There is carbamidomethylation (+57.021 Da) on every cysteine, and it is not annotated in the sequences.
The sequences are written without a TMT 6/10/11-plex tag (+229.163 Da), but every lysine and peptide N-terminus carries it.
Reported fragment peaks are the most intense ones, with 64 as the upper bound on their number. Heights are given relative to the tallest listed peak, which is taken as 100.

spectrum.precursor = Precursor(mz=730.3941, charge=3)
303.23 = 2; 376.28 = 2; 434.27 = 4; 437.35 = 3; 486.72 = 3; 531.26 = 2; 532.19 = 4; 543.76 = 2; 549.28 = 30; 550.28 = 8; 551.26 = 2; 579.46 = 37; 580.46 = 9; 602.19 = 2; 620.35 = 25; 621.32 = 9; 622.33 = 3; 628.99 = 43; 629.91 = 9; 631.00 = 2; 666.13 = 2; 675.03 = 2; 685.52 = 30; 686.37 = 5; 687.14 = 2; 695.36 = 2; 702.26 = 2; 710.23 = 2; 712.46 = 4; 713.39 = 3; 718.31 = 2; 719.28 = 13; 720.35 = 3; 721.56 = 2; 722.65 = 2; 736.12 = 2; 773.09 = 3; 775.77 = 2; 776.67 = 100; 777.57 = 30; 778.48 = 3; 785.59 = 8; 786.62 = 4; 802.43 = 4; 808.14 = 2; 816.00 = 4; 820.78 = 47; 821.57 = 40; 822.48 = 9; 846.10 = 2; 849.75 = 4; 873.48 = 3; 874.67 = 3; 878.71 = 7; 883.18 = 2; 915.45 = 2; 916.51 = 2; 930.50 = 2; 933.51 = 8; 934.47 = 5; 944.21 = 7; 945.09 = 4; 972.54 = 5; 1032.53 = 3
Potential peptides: {"QMAEIAVNAVLTVADMQR": "99%"}
PTMs: only the fixed ones; Calculated monoisotopic mass: 2188.1547 Da; Species: Bos taurus; Neutral mass: 2188.160 Da; Residues whose order the peaks leave open: Q1-A6, N8-A9, L11-T12, Q17-R18
Assigned peaks: [(303.23, "y2"), (434.27, "y3"), (549.28, "y4"), (550.28, "y4 M+1"), (579.46, "b9^2"), (620.35, "y5"), (621.32, "y5 M+1"), (628.99, "b10^2"), (685.52, "b11^2 or y13-18^2"), (719.28, "y6"), (720.35, "y6 M+1"), (776.67, "b13-18^2"), (785.59, "b13^2"), (820.78, "b14^2"), (873.48, "b6"), (933.51, "y8"), (934.47, "y8 M+1"), (972.54, "b7"), (1032.53, "y9")]

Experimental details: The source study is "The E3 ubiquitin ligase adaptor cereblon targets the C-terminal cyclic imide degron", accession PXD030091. Organisms in this study: Homo sapiens and Bos taurus. S-trap cleanup and on-trap trypsin digestion (47 °C, 1 h); TMT isobaric labelling quenched with Tris; high-pH reversed-phase fractionation quenched with formic acid; LC-MS/MS on Orbitrap Fusion Lumos. Experimental condition: material: eye lens; extract: tryptic peptides, high-pH reversed-phase fraction; fraction: 4. The proteins underwent trypsin digestion. Fragment spectra were generated by CID and measured on Orbitrap Fusion Lumos. The fragment scans are low resolution (about ±0.5 m/z).